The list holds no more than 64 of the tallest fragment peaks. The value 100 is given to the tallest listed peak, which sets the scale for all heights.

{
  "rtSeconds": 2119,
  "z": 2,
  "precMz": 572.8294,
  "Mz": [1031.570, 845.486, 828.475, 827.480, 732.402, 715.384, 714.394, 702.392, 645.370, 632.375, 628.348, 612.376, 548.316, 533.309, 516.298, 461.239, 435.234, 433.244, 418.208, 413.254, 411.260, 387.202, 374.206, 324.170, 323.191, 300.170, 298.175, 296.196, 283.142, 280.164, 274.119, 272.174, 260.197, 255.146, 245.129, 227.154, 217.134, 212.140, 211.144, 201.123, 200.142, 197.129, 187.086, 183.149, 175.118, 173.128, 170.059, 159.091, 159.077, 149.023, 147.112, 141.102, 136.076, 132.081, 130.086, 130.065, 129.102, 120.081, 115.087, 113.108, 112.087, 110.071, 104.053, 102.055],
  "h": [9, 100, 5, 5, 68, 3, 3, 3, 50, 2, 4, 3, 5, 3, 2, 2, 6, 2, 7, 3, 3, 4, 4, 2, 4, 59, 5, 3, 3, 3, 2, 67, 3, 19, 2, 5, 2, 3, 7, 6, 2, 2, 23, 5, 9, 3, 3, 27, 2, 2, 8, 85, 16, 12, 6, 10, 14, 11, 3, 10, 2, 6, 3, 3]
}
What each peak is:
immonium R-NH3	112.087
immonium Y	136.076
immonium W	159.091
internal LS-CO	173.128
y1	175.118
internal PL-CO	183.149
internal LS	201.123
internal PL	211.144
y2-NH3	255.146
y2	272.174
internal LSP-H2O	280.164
internal LSP	298.175
b2	300.170
y5(2+)	323.191
internal PLY	374.206
internal WLS	387.202
internal LSPL	411.260
b3	413.254
y3-NH3	418.208
y3	435.234
internal SPLY	461.239
y4	548.316
y5-NH3	628.348
y5	645.370
y6-H2O	714.394
y6	732.402
y7-H2O	827.480
y7-H2O M+1	828.475
y7	845.486
y8	1031.570
Peptide matches: {"IWLSPLYPR": 0.99}
Chemical formula: C57H85N13O12
Monoisotopic mass: 1143.6441 Da
Precursor error: +0.2 ppm
Share of listed intensity explained: 67%
Source protein: Tyrosyl-DNA phosphodiesterase 1 (TDP1, Q9NUW8)
Location: 296-304
Measured neutral mass: 1143.644 Da
Specificity: one end was not made by the enzyme
Order taken from the database: none

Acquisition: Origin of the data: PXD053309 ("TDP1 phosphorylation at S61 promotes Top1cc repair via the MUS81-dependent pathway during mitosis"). Species sampled: Homo sapiens. Digestion enzyme: trypsin. Precursors were fragmented using HCD; instrument: Q Exactive.